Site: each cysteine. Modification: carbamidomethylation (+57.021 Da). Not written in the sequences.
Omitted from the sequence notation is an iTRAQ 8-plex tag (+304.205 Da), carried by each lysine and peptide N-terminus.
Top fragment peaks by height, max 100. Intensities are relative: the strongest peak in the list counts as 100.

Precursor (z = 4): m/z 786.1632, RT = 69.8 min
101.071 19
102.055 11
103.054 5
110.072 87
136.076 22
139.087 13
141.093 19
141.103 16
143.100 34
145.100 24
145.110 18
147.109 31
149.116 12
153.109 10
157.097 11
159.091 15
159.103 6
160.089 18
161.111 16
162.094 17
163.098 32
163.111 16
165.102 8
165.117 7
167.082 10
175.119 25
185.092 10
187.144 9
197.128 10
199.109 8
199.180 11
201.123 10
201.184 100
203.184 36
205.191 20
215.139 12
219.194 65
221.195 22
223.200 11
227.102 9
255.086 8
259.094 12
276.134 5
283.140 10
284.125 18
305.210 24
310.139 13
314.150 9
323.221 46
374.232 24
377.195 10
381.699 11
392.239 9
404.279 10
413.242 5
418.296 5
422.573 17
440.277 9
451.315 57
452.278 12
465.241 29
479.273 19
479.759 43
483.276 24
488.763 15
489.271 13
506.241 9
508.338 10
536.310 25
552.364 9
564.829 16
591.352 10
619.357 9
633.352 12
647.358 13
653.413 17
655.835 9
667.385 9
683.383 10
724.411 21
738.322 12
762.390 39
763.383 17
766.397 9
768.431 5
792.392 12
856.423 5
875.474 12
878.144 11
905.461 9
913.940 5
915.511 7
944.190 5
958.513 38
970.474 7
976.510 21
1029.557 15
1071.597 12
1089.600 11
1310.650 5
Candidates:
1. SSPADITILLDGSASVGSHNFDTTK: 99%
Mass error: -6.8 ppm; Matched intensity: 26%; Backbone bonds with an ion: 17 of 24; Protein's organism: Homo sapiens; Observed mass: 3140.624 Da; Specificity: one end was not made by the enzyme; Residues whose order the peaks leave open: P3-A4, G12-V16, G17-H19
Peak assignments: 110.07 imm. H; 451.32 y1; 762.39 b5; 958.51 b7-H2O; 305.21 whole tag; 976.51 b7; 479.27 b2; 284.13 int PAD; 653.41 y3; 1029.56 y6; 647.36 b4; 1071.60 b8-H2O; 875.47 b6; 1089.60 b8; 655.84 y9^2; 552.36 y2; 392.24 b1; 970.47 y16^2; 915.51 y5; 856.42 y14^2; 913.94 y15^2; 1310.65 y9; 768.43 y4

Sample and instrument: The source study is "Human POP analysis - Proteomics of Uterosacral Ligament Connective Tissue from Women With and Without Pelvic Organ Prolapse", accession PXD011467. Sample species: Homo sapiens. Sample conditions: material: uterosacral ligament connective tissue. Protease for the digest: trypsin. These spectra were measured on Q Exactive.